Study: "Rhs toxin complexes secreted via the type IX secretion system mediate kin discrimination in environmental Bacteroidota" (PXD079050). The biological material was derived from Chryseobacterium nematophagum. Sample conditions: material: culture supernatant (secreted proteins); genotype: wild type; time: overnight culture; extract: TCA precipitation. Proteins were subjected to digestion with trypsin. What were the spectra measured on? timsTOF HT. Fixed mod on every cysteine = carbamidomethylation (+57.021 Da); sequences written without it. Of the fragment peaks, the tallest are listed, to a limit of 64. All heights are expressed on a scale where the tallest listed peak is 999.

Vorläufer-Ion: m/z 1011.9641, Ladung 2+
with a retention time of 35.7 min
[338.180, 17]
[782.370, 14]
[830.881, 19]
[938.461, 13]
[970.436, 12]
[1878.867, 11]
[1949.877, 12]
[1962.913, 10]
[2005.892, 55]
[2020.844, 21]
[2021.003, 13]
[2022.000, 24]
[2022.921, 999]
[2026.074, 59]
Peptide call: GSAFHNENIDGVTIN[Deamidated]DYR - probable, 85%
Formula: C86H127N25O32
Error: +2.8 ppm
Explained intensity: 85%
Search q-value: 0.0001
Measured neutral mass: 2021.914 Da
Order not fixed by the main ion series: G1-S2, A3-F4, H5-I9, G11-V12, T13-D16, Y17-R18
Identified fragments:
- y2, 338.18
- y6, 782.37
- y8, 938.46
- y14^2, 830.88
- y16, 1878.87
- b9, 970.44
- parent, 2022.92